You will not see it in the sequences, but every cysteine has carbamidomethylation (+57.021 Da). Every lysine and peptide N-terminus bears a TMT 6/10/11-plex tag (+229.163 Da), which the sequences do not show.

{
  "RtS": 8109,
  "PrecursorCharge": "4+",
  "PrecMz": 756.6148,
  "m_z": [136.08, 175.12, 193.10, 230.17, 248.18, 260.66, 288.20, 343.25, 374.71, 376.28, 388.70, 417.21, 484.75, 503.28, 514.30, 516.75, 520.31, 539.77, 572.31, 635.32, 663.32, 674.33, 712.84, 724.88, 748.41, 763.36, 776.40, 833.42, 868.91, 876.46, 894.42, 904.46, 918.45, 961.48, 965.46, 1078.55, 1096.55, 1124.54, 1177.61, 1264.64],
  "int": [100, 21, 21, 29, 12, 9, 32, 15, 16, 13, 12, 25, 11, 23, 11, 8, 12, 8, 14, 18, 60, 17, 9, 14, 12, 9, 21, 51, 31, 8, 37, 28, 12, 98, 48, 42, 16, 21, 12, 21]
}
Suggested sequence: ICCIGAGYVGGPTCSVIAHM[Oxidation]CPEIR 99%
Mods: oxidation on M20
Chemical formula: C124[13C]4H208N35[15N]O38S5
Explained intensity: 76%
Backbone bonds with an ion: 12 of 24
Protein: UDP-glucose 6-dehydrogenase (UGDH, O60701)
Location: 7-31
Stretches of unproven order: V9-M20, P22-E23
Ions assigned: 136.08 [imm Y]; 175.12 [y1]; 230.17 [cleaved tag]; 288.20 [y2]; 343.25 [b1]; 503.28 [b2]; 514.30 [y4]; 635.32 [a3]; 663.32 [b3]; 674.33 [y5]; 748.41 [a4]; 776.40 [b4]; 833.42 [b5]; 876.46 [a6]; 894.42 [y7-64]; 904.46 [b6]; 961.48 [b7]; 965.46 [y8-64]; 1078.55 [y9-64]; 1096.55 [a8]; 1124.54 [b8]; 1177.61 [y10-64]; 1264.64 [y11-64]

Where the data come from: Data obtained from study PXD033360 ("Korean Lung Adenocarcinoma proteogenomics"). The biological material was derived from Homo sapiens. Experimental condition: material: lung tissue; clinical group: never-smoker lung adenocarcinoma without EGFR or ALK alteration; extract: tryptic peptides, high-pH reversed-phase fraction, global proteome; fraction: 22. Proteolysis was carried out with trypsin. Fragmentation: HCD; instrument: Q Exactive.